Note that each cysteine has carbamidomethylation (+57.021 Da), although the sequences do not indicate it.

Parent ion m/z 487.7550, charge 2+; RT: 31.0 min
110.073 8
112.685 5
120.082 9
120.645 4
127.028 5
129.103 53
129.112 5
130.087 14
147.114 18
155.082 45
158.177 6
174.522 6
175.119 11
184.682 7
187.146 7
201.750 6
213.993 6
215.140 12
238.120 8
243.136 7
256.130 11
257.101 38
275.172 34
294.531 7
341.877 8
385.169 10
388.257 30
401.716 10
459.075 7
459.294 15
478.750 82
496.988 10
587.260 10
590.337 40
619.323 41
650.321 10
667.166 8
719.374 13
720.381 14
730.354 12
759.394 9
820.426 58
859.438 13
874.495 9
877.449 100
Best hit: PGTEMALGAK
Assignment confidence: 99%
Could also be: none found
Elemental formula: C41H71N11O14S; Calculated mass: 973.4903 Da; Precursor error: +5.3 ppm; Share of listed intensity explained: 66%; Bonds covered: 8 of 9; Taxon: Homo sapiens; Precursor neutral mass: 973.495 Da; Order not shown by the fragments: G8-A9
Peak labels: 129.10 (y1-H2O), 130.09 (y1-NH3), 147.11 (y1), 155.08 (b2), 238.12 (b3-H2O), 256.13 (b3), 275.17 (y3), 385.17 (b4), 388.26 (y4), 401.72 (y8-H2O²⁺), 459.29 (y5), 478.75 (prec-H2O²⁺), 590.34 (y6), 719.37 (y7), 820.43 (y8), 859.44 (y9-H2O), 877.45 (y9)

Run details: The material is from Homo sapiens. Note that fragmentation was by HCD.